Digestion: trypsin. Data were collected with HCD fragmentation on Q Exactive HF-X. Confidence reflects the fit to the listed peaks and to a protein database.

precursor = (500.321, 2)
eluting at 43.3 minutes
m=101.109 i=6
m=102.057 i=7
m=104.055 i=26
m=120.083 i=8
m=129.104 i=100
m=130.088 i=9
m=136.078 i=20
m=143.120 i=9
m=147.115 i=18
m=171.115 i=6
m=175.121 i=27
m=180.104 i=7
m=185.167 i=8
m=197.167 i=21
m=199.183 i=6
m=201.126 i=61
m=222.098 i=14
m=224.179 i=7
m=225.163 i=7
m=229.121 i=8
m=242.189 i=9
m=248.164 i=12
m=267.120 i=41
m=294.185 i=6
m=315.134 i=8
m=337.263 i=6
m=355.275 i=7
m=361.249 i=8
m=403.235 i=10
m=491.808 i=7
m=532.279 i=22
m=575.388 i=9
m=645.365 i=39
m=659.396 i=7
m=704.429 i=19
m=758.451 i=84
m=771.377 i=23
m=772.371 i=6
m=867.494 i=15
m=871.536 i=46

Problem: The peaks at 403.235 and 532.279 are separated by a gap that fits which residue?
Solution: Gap: 129.044 | Match: glutamate (E) | Residue mass: 129.043

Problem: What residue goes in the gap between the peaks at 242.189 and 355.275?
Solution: gap=113.086; residue=leucine or isoleucine (L/I); residue mass=113.084

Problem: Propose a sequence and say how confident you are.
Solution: KLLIEIDR, confident, 99%

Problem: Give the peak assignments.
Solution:
101.109	a1
102.057	immonium E
175.121	y1
224.179	b2-18
225.163	b2-17
242.189	b2
337.263	b3-18
355.275	b3
403.235	y3
491.808	parent-17^2
532.279	y4
645.365	y5
758.451	y6
871.536	y7

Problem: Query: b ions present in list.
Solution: b2 and b3.

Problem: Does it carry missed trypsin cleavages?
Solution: Missed cleavage count: 1; located after K1.

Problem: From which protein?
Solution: Septation ring formation regulator EzrA (ezrA, A0AAW8RAJ8, Carnobacterium divergens), residues 329 to 336; number of other genes with the same peptide: 1.

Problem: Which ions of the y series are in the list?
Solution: y1, y3, y4, y5, y6 and y7.